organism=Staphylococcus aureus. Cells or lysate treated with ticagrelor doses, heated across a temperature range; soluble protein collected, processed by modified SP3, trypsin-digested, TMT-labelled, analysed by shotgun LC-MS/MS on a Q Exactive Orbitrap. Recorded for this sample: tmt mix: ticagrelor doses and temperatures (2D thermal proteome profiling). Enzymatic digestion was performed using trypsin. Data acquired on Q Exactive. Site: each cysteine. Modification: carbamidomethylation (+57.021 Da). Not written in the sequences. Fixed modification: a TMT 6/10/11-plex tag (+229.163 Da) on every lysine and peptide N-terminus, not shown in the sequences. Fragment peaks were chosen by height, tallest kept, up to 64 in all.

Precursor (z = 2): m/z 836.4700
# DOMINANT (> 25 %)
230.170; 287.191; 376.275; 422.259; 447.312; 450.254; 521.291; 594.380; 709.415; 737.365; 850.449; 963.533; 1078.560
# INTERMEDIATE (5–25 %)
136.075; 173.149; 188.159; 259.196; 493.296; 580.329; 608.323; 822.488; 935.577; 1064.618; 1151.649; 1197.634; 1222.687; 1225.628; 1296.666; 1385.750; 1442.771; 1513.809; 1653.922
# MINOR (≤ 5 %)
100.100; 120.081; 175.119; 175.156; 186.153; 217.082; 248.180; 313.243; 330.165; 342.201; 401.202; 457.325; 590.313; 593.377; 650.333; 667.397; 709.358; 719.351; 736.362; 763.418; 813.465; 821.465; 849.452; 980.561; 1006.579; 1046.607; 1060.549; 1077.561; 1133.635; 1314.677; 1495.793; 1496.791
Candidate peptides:
1. GYASELIDFAK	99%
Calculated mass: 1670.9285 Da | Mass error: -1.8 ppm | Share of listed intensity explained: 85% | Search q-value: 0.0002 | Protein match: Uncharacterized N-acetyltransferase SAV1176 (SAV1176, Q931T2) | Organism: Staphylococcus aureus
What each peak is: 120.08: immonium F | 136.08: immonium Y | 217.08: internal-SE | 230.17: cleaved tag | 259.20: a1 | 287.19: b1 | 330.17: internal-SEL | 342.20: internal-LID | 376.28: y1 | 401.20: internal-ASEL | 422.26: a2 | 447.31: y2 | 450.25: b2 | 493.30: a3 | 521.29: b3 | 580.33: a4 | 590.31: b4-H2O | 594.38: y3 | 608.32: b4 | 719.35: b5-H2O | 737.37: b5 | 822.49: y5 | 850.45: b6 | 935.58: y6 | 963.53: b7 | 1046.61: y7-H2O | 1060.55: b8-H2O | 1064.62: y7 | 1078.56: b8 | 1133.64: y8-H2O | 1151.65: y8 | 1197.63: a9 | 1222.69: y9 | 1225.63: b9 | 1296.67: b10 | 1385.75: y10